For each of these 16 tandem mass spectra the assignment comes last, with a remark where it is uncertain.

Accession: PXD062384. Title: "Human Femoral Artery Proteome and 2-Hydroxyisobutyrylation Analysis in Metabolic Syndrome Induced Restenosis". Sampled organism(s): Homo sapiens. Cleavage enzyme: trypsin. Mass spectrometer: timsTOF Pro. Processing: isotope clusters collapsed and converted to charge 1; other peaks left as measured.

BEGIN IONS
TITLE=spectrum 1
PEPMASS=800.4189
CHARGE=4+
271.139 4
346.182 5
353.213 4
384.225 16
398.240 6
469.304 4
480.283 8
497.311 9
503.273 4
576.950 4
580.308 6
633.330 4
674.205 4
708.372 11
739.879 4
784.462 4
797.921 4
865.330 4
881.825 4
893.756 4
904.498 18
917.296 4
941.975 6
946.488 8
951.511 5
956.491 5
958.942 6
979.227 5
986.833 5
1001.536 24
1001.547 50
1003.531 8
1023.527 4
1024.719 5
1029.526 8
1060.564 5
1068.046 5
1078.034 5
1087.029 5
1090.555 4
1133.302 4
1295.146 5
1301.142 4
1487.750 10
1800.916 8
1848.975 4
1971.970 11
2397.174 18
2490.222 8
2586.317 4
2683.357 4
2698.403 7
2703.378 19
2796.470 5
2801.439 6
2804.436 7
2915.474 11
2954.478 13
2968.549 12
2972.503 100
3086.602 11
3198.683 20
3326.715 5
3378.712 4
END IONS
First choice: LLGNVLVC[+119.0041]VLAHHFGKEFTPPVQAAYQK
Probability correct: 0.30
Fragment annotation:
271.139,int. GNV
384.225,int. LGNV
398.240,b4+
480.283,b5-NH3+
497.311,b5+
580.308,y5+
708.372,y6+
904.498,y8+
1001.536,y9+
1090.555,b19-H2O++
1295.146,y22++
2490.222,y21+
2801.439,y24+
2915.474,y25+
2954.478,y26-H2O+
2972.503,y26+
3198.683,parent+

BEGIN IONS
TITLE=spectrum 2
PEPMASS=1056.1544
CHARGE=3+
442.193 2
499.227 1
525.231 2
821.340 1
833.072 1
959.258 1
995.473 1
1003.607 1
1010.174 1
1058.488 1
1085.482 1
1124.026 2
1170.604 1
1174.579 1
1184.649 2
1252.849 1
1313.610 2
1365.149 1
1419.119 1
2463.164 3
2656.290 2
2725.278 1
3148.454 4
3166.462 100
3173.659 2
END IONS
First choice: SPQETYDVYC[+57.0215]YVD[-18.0106]HLDGDVFHLTVPSK
Probability correct: 0.10
Alternatives: SPQETYDVYC[+57.0215]YVDHLD[-18.0106]GDVFHLTVPSK (0.10); SPQETYDVYC[+57.0215]YVDHLDGD[-18.0106]VFHLTVPSK (0.10); SPQETYDVYC[+57.0215]YVDHLDGDVFHLTVPS[-18.0106]K (0.05)
Fragment annotation under the best match:
442.193,b4+
525.231,b5-H2O+
821.340,b7+
1124.026,y19++
1419.119,y24-NH3++
2725.278,y23+
3166.462,parent+

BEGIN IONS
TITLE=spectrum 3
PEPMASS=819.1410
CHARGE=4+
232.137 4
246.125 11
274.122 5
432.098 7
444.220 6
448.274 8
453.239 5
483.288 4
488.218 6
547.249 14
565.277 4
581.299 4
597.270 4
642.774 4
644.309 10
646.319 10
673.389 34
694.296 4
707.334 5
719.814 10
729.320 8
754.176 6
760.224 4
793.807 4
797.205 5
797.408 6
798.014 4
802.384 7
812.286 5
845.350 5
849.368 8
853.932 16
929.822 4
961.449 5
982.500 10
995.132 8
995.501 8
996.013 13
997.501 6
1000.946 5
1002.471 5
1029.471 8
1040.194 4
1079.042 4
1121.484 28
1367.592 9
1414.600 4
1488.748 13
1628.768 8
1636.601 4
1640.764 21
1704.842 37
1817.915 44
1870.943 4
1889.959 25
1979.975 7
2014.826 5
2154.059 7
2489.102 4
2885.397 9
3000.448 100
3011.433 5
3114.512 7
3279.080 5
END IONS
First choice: C[+57.0215]IDVRPGYC[+57.0215]YTALTN[+0.9840]GRC[+57.0215]SNQLPQSITK
Probability correct: 0.85
Molecular formula: C137H221N41O46S3 | Precursor error: -0.8 ppm | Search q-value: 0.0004 | Taxon: Homo sapiens
Fragment annotation:
246.125,a2+
274.122,b2+
448.274,y4+
488.218,b4+
642.774,b10++
644.309,b5+
673.389,y6+
719.814,b12-H2O++
802.384,y14++
961.449,b8+
995.501,y18++
1121.484,b9+
1367.592,b11-H2O+
1488.748,y13+
1704.842,y15+
1817.915,y16+
1870.943,y17-H2O+
2885.397,y25+
3000.448,y26+

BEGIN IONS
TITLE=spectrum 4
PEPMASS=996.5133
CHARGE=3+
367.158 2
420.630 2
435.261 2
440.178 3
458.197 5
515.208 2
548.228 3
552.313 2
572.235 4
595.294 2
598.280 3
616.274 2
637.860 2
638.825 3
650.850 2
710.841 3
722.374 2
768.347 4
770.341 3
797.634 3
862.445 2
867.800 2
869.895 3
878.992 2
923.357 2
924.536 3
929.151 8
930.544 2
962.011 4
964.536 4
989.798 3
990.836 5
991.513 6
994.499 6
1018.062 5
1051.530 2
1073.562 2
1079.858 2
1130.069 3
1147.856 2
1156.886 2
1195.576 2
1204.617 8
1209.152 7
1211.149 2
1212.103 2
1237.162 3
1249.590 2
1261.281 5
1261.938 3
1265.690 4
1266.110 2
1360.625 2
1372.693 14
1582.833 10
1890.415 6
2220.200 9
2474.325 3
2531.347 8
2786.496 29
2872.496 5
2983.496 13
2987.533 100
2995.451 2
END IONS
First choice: DSPSAGGPVGQLEPIPIPAPAS[+79.9663]PGTRPTLK
Probability correct: 0.75
Alternatives: DSPSAGGPVGQLEPIPIPAPASPGT[+79.9663]RPTLK (0.05)
Fragment annotation under the best match:
435.261,y8++
440.178,b5-H2O+
458.197,b5+
515.208,b6+
572.235,b7+
637.860,y13-H3PO4++
768.347,b9+
990.836,parent-NH3+++
1018.062,y19++
1073.562,y20-NH3++
1195.576,b13+
1204.617,y11+
1237.162,y24++
1265.690,y25++
1372.693,y13+
1582.833,y15+
2220.200,y21+
2872.496,y29+
2987.533,parent+

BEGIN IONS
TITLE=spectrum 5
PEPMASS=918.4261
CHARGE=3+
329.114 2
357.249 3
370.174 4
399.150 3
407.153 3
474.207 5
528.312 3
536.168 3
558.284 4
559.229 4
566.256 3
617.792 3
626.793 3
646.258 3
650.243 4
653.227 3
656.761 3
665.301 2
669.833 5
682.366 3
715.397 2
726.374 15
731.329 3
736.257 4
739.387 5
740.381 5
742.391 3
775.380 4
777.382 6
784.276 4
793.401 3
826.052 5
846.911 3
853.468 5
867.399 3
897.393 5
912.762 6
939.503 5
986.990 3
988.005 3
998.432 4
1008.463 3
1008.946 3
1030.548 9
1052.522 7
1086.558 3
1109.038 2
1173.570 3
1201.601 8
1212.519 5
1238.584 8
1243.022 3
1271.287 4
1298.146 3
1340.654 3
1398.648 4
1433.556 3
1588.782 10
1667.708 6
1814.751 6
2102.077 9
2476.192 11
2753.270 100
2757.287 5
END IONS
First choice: FMEEN[+0.9840]EGHIVDIHDFSLGSSPHVR
Probability correct: 0.85
Molecular formula: C120H177N33O40S | Precursor error: +0.5 ppm | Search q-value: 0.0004 | Taxon: Homo sapiens
Fragment annotation:
669.833,y12++
682.366,y6+
726.374,y13++
739.387,y7+
775.380,y14-NH3++
912.762,parent-NH3+++
939.503,y9+
1109.038,y20++
1173.570,y21++
1201.601,y11+
1667.708,b14+
2753.270,parent+

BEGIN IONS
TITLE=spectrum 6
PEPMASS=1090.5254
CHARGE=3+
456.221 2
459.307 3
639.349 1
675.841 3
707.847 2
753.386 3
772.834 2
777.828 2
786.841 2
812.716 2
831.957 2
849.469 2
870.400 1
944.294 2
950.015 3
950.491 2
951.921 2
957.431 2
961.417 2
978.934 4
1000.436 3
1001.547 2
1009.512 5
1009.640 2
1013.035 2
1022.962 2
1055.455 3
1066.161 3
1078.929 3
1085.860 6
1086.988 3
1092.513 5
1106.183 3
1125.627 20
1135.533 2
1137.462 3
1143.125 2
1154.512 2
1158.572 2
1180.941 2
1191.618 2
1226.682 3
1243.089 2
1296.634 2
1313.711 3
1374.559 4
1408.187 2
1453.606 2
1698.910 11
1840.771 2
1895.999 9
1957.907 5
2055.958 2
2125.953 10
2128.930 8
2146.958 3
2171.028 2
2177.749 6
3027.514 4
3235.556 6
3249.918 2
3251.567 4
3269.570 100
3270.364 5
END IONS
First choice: RDPSSNDIN[+0.9840]GGMEPTPSTVSTPSPSADLLGLR
Probability correct: 0.75
Alternatives: RDPSSN[+0.9840]DINGGMEPTPSTVSTPSPSADLLGLR (0.10)
Taxon: Homo sapiens
Fragment annotation under the best match:
456.221,b4+
777.828,b15-H2O++
786.841,b15++
849.469,y17++
978.934,b19++
1000.436,b9+
1013.035,y20++
1125.627,y11+
1226.682,y12+
1313.711,y13+
1374.559,b13+
1453.606,b14-H2O+
1840.771,b18-NH3+
1895.999,y19+
3269.570,parent+

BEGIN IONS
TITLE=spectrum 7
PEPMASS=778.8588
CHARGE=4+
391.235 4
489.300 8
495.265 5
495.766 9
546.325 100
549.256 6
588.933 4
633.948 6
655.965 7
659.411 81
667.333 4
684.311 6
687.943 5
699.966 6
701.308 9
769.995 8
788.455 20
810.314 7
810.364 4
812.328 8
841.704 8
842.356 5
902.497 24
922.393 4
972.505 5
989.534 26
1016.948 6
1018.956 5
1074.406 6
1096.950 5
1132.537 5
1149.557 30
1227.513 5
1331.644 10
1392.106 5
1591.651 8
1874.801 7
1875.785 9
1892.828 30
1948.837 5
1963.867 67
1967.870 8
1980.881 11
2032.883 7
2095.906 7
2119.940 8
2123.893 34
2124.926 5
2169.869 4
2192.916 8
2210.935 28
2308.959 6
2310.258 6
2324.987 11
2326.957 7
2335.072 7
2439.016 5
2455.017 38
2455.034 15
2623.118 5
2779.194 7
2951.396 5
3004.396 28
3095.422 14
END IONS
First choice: SGNC[+57.0215]YLDIRPRGDN[+0.9840]GDTAC[+57.0215]SNEIGVGVSK
Probability correct: 0.75
Alternatives: SGNC[+57.0215]YLDIRPR[+0.9840]GDNGDTAC[+57.0215]SNEIGVGVSK (0.05)
Fragment annotation under the best match:
489.300,y5+
495.265,y10++
546.325,y6+
659.411,y7+
788.455,y8+
810.314,b7+
810.364,b14++
902.497,y9+
972.505,y10-NH3+
989.534,y10+
1096.950,b20-H2O++
1132.537,y11-NH3+
1149.557,y11+
1227.513,b22++
1874.801,b17-H2O+
1875.785,b17-NH3+
1892.828,b17+
1963.867,b18+
2095.906,a19+
2123.893,b19+
2192.916,b20-H2O+
2210.935,b20+
2324.987,b21+

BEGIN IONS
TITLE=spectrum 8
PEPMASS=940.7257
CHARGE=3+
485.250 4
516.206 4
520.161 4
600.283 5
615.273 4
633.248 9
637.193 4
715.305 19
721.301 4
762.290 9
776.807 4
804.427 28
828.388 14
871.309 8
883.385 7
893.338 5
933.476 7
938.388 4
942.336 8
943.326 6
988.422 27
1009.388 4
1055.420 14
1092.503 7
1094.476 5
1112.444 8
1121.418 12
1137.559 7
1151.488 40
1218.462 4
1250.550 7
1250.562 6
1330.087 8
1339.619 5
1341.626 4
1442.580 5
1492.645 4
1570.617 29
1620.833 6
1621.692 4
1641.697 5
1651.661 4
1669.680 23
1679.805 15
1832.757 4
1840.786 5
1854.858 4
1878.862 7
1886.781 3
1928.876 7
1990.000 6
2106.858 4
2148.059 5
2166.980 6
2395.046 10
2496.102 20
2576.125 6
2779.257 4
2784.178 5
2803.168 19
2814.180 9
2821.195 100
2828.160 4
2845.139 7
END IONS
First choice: C[+119.0041]IGDESFALGSQNEVYC[+57.0215]LDDFYR
Probability correct: 0.80
Fragment annotation:
485.250,y3+
600.283,y4+
637.193,b5+
715.305,y5+
828.388,y6+
871.309,b7+
883.385,y14++
942.336,b8+
988.422,y7+
1055.420,b9+
1092.503,y18++
1112.444,b10+
1151.488,y8+
1250.550,y9+
1570.617,b14+
1621.692,y12+
1641.697,a15+
1651.661,b15-H2O+
1669.680,b15+
1832.757,b16+
1878.862,y15+
2166.980,y18-NH3+

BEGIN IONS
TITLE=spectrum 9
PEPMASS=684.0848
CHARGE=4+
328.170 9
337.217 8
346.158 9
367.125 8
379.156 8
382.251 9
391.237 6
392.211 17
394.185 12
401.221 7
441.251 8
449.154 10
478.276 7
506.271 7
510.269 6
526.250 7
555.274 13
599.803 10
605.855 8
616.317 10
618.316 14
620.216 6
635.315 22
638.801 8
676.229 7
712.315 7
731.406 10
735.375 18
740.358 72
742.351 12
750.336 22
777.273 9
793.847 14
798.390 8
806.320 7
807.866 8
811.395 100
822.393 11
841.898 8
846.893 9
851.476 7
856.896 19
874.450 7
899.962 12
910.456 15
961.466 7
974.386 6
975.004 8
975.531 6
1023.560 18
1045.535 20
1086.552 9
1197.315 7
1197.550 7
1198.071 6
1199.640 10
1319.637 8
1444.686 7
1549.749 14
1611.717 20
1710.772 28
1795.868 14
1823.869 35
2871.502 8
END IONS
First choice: HSPALEDADFDGKPMVLVAGQYSTGK
Probability correct: 0.90
Molecular formula: C120H185N31O40S | Precursor error: -0.5 ppm | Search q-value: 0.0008 | Taxon: Homo sapiens
Fragment annotation:
328.170,int. PMV
392.211,y4+
441.251,int. PMVL
478.276,a5+
506.271,b5+
526.250,int. PALED
555.274,y5+
618.316,y12-H2O++
635.315,b6+
731.406,y14-NH3++
740.358,y7+
750.336,b7+
811.395,y8+
846.893,b16-H2O++
910.456,y9+
1023.560,y10+
1198.071,y23-NH3++
1611.717,b15+
1710.772,b16+
1795.868,a17+
1823.869,b17+

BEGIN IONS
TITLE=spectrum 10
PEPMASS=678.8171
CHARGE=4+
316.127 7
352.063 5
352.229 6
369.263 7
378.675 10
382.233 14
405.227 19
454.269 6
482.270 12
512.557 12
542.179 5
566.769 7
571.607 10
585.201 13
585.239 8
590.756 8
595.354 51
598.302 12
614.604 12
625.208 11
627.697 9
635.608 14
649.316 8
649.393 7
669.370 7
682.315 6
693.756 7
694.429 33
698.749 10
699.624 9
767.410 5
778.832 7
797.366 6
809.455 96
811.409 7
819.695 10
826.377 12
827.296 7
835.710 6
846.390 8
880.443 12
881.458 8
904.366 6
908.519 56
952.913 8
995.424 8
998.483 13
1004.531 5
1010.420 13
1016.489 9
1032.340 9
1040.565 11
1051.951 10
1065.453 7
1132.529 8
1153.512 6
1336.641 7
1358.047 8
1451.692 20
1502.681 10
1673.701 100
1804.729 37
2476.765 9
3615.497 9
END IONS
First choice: LVRPEVDVMC[+119.0041]TAFHDNEETFLK
Probability correct: 0.40
Fragment annotation:
352.229,b3-NH3+
369.263,b3+
405.227,b7++
482.270,int. VRPE
542.179,int. C[+119.0041]TAF
566.769,y9++
595.354,b5+
694.429,b6+
809.455,b7+
880.443,y7+
908.519,b8+
1132.529,y9+
1153.512,b19++
1451.692,y12+
1673.701,y13+
1804.729,y14+

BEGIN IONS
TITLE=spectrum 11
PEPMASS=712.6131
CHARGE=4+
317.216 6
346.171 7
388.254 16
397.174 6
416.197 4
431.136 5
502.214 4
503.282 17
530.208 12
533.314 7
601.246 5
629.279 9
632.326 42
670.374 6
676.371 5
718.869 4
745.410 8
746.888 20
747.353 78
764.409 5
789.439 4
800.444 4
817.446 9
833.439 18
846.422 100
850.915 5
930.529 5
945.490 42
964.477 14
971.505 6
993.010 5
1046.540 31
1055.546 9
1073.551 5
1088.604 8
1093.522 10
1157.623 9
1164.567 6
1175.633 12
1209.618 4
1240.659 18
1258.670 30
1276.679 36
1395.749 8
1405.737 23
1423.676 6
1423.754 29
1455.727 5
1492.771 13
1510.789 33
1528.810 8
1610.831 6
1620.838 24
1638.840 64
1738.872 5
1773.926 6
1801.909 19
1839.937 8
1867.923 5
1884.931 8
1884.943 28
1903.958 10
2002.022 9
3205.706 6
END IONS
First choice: GKPIHHFLGTSTFSQYTVVDEN[+0.9840]AVAK
Probability correct: 0.99
Molecular formula: C129H195N33O40 | Precursor error: -0.2 ppm | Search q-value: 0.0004 | Taxon: Homo sapiens
Fragment annotation:
317.216,y3+
388.254,y4+
503.282,y5+
533.314,b5+
632.326,y6+
670.374,b6+
745.410,int. PIHHFL
746.888,b14-H2O++
747.353,y7+
817.446,b7+
846.422,y8+
930.529,b8+
945.490,y9+
993.010,b18-NH3++
1046.540,y10+
1088.604,b10+
1157.623,b11-H2O+
1164.567,b21-NH3++
1175.633,b11+
1258.670,b12-H2O+
1276.679,b12+
1395.749,a13+
1405.737,b13-H2O+
1423.754,b13+
1492.771,b14-H2O+
1510.789,b14+
1620.838,b15-H2O+
1638.840,b15+
1801.909,b16+
1884.943,b17-H2O+
2002.022,b18+

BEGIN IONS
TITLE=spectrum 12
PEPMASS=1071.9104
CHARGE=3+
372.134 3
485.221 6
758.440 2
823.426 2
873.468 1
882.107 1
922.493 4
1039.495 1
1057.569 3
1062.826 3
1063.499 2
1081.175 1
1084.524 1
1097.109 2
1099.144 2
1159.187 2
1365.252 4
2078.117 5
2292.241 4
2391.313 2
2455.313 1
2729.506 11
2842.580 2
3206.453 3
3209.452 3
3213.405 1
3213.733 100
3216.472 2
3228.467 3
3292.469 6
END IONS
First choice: [+26.0157]-TDELPQLVTLPHPNLHGPEILDVPSTVQK
Probability correct: 0.35
Fragment annotation:
372.134,b3+
485.221,b4+
758.440,y7+
823.426,b7+
873.468,y8+
922.493,b8+
1365.252,y25++
2078.117,y19+
2292.241,y21+
2391.313,y22+
2729.506,y25+
2842.580,y26+
3213.733,parent+

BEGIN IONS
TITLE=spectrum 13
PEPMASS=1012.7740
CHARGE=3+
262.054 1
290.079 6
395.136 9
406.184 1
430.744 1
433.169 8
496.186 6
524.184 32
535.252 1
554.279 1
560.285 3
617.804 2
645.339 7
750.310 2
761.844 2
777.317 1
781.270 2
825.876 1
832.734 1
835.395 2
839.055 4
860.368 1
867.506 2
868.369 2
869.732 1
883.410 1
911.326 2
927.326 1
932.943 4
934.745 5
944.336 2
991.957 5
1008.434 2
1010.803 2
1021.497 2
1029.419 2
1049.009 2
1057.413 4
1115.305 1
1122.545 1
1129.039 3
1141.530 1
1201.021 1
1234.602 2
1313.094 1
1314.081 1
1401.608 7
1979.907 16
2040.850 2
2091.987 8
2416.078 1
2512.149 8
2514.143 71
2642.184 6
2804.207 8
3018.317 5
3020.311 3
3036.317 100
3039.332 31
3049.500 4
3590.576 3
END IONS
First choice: AYC[+57.0215]EPC[+57.0215]YINTLEQC[+57.0215]N[+0.9840]VC[+57.0215]SKPIMER
Probability correct: 0.75
Alternatives: AYC[+57.0215]EPC[+57.0215]YIN[+0.9840]TLEQC[+57.0215]NVC[+57.0215]SKPIMER (0.20)
Taxon: Homo sapiens
Fragment annotation under the best match:
395.136,b3+
430.744,y7++
496.186,a4+
524.184,b4+
560.285,y9++
617.804,y10++
645.339,y5+
761.844,y12++
781.270,b6+
934.745,y22+++
944.336,b7+
1029.419,a8+
1057.413,b8+
1234.602,y10+
1313.094,y21-NH3++
1401.608,y22++
1979.907,y16+
2416.078,y19+
2642.184,y21+
3036.317,parent+

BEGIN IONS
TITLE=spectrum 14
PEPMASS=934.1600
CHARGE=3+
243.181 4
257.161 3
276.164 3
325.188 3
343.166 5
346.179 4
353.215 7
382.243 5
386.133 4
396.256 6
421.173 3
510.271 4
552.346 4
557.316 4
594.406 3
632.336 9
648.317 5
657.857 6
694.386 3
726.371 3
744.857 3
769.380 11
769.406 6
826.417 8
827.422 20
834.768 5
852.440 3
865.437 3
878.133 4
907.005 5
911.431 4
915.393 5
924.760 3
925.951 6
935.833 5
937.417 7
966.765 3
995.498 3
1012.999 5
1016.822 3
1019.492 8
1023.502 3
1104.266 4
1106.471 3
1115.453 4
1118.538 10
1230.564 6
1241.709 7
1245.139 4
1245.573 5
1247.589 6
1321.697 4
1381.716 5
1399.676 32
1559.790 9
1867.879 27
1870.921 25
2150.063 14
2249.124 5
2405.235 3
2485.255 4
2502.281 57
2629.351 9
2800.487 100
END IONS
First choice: GLKPGVVYEGQLISIQQ[+0.9840]YGHQEVTR
Probability correct: 0.80
Alternatives: GLKPGVVYEGQLISIQ[+0.9840]QYGHQEVTR (0.05)
Taxon: Homo sapiens
Fragment annotation under the best match:
276.164,y2+
396.256,b4+
421.173,int. QQ[+0.9840]Y
552.346,b6+
632.336,y5+
769.406,y6+
826.417,y7+
834.768,y22+++
1118.538,y9+
1241.709,b12+
1559.790,y13+
2150.063,y18+
2249.124,y19+
2405.235,y21+
2485.255,y22-NH3+
2502.281,y22+
2800.487,parent+

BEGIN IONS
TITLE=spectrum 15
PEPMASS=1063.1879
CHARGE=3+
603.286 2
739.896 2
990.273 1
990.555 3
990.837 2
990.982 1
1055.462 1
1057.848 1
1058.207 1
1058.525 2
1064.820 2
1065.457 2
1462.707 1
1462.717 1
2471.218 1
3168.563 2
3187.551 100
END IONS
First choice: GHVLFRPTVSQQQSC[+57.0215]PTC[+57.0215]STSLLN[+0.9840]GHFK
Probability correct: 0.55
Fragment annotation:
603.286,y5+
739.896,b13++
990.555,b9-NH3+
1462.707,y13+
3187.551,parent+

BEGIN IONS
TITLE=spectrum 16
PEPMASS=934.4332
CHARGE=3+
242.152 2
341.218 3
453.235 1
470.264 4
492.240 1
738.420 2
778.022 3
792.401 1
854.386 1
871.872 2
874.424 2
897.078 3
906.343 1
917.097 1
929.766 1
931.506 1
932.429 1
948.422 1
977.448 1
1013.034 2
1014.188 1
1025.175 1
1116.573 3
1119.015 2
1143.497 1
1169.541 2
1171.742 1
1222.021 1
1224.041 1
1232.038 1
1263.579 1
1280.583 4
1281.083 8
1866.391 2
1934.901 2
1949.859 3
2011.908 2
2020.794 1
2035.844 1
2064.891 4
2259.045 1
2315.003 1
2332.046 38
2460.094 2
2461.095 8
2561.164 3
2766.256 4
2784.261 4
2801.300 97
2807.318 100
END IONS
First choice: LQVEPAVDTSGVQC[+57.0215]YGPGIEGQGVFR with a calcium ion in place of two protons (+37.947 Da) (unlocalised)
Probability correct: 0.40
Fragment annotation:
242.152,b2+
341.218,b3+
453.235,b4-NH3+
470.264,b4+
792.401,y7+
1116.573,y11+
1280.583,y24++
1281.083,y24++ 13C
2064.891,y19+
2315.003,y22-NH3+
2332.046,y22+
2461.095,y23+
2801.300,parent+